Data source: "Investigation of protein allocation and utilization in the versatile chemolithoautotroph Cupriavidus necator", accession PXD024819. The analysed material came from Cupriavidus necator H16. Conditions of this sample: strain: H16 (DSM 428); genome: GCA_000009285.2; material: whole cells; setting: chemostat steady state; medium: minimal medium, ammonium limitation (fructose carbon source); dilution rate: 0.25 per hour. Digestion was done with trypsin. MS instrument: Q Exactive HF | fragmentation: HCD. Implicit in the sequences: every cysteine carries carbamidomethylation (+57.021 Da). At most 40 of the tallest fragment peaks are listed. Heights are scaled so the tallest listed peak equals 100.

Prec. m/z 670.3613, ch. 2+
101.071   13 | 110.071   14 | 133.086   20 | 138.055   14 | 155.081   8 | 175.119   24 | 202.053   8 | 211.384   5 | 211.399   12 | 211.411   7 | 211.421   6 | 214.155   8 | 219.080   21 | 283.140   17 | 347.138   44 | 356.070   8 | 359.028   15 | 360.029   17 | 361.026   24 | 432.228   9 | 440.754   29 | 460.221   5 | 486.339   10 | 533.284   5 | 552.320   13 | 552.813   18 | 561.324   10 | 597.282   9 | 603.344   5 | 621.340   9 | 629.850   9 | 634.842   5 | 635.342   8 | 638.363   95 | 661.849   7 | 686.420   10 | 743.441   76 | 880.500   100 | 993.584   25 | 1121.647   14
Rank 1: AM[Oxidation]QIHGAEVLVR - 99%
PTMs: oxidation on M2
Theoretical neutral mass: 1338.7078 Da
Mass error: +0.2 ppm
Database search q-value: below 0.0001
Protein: DUF1330 domain-containing protein (H16_A1187, Q0KCE3)
Fragment assignments:
101.071 imm Q
110.071 imm H
155.081 b_2-CH4SO
175.119 y_1
219.080 b_2
283.140 b_3-CH4SO
347.138 b_3
432.228 a_4
440.754 y_8^2+
460.221 b_4
486.339 y_4
533.284 b_5-CH4SO
552.320 y_10-H2O^2+
552.813 y_10-NH3^2+
561.324 y_10^2+
597.282 b_5
634.842 y_11^2+
638.363 prec-CH4SO^2+
661.849 prec-NH3^2+
686.420 y_6
743.441 y_7
880.500 y_8
993.584 y_9
1121.647 y_10